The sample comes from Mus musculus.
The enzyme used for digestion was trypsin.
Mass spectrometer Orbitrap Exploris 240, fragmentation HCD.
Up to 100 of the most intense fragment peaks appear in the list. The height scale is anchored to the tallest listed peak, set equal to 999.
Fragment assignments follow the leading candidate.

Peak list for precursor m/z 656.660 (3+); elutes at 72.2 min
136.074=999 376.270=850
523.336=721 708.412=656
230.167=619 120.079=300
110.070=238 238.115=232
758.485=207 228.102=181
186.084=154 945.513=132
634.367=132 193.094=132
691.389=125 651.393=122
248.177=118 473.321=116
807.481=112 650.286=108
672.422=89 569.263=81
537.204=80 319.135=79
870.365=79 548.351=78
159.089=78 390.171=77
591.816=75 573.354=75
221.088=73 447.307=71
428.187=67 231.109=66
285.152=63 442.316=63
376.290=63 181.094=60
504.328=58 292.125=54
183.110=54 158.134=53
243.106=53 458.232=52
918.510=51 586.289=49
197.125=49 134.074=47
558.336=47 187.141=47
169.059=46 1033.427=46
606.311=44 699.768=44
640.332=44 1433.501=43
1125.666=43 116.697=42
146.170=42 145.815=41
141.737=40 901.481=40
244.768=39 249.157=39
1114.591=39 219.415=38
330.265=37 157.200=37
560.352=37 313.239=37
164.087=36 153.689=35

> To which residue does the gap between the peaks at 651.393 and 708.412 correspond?
Observed difference: 57.019. Matching residue: glycine (G). Residue mass: 57.021.

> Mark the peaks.
136.074 [Y immonium]; 376.270 [y1]; 523.336 [y2]; 708.412 [y4]; 230.167 [cleaved tag]; 120.079 [F immonium]; 186.084 [NA internal]; 634.367 [y3-NH3]; 193.094 [YG-CO internal]; 691.389 [y4-NH3]; 651.393 [y3]; 807.481 [y5]; 650.286 [b6]; 537.204 [b5]; 319.135 [b3]; 870.365 [b8]; 390.171 [b4]; 221.088 [YG internal]; 285.152 [QVG internal]; 292.125 [YQ internal]; 243.106 [GNA internal]; 918.510 [y6-NH3]; 586.289 [b6-CH4SO]; 1033.427 [b9]

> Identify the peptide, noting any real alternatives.
FGNAM(ox)LYGYQVGQFK(tmt)
Match confidence: secure
Next best: none in contention